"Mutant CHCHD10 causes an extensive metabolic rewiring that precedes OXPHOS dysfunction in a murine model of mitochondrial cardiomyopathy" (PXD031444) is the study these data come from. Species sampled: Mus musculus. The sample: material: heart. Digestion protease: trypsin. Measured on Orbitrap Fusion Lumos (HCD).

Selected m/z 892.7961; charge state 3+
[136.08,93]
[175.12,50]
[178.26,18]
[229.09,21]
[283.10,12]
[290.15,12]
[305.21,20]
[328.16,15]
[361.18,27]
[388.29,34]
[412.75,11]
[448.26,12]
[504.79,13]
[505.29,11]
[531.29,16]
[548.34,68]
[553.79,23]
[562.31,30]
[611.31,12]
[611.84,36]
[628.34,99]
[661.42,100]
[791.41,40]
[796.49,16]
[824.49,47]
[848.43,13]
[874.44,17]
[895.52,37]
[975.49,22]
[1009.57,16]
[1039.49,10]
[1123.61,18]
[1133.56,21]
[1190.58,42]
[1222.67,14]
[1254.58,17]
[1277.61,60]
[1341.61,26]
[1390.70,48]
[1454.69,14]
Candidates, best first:
1) K[TMTpro]DLYANNVLSGGTTM[Oxidation]YPGIADR, very high
Modified residues: a TMTpro tag on K1 and oxidation on M15; Explained intensity: 93%; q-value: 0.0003
Matched peaks: 175.12 (y1), 290.15 (y2), 361.18 (y3), 531.29 (y5), 628.34 (y6), 791.41 (y7), 1039.49 (y9), 1254.58 (y12), 1341.61 (y13), 1454.69 (y14), 548.34 (b2), 661.42 (b3), 824.49 (b4), 412.75 (b4²⁺), 895.52 (b5), 448.26 (b5²⁺), 1009.57 (b6), 505.29 (b6²⁺), 1123.61 (b7), 562.31 (b7²⁺), 1222.67 (b8), 611.84 (b8²⁺), 611.31 (y6-NH3), 874.44 (y8-CH4SO), 975.49 (y9-CH4SO), 1133.56 (y11-CH4SO), 1190.58 (y12-CH4SO), 1277.61 (y13-CH4SO), 1390.70 (y14-CH4SO), 553.79 (b7-NH3²⁺), 796.49 (a4), 229.09 (internal NN), 328.16 (internal NNV), 136.08 (immonium Y), 305.21 (whole tag)